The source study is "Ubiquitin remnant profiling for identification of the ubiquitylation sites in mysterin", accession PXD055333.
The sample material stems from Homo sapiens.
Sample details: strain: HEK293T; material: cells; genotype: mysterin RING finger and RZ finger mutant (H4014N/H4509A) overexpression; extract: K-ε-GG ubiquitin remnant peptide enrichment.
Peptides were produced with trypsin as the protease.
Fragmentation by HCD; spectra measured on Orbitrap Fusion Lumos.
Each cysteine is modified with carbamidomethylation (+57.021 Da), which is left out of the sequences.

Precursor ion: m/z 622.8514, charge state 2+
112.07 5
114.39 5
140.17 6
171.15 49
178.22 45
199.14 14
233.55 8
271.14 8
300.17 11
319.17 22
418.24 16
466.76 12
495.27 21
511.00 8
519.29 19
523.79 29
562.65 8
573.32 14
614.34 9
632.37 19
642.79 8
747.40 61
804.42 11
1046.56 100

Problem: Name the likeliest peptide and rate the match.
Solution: VVGK[GG]DLTVSGR
How sure: very high

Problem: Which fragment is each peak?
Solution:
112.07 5 ?
114.39 5 ?
140.17 6 ?
171.15 49 a2
178.22 45 ?
199.14 14 b2
233.55 8 ?
271.14 8 ?
300.17 11 internal GK[GG]
319.17 22 y3
418.24 16 y4
466.76 12 ?
495.27 21 y8^2
511.00 8 ?
519.29 19 y5
523.79 29 y9^2
562.65 8 ?
573.32 14 y10^2
614.34 9 prec-NH3^2
632.37 19 y6
642.79 8 ?
747.40 61 y7
804.42 11 ?
1046.56 100 y9

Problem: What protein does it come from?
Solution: EKC/KEOPS complex subunit LAGE3 (LAGE3, Q14657), residues 92 to 102.

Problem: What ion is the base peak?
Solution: m/z 1046.56 is identified as y9, representing the last 9 residues (GKDLTVSGR), charge 1+.

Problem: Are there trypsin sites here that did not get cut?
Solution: Zero.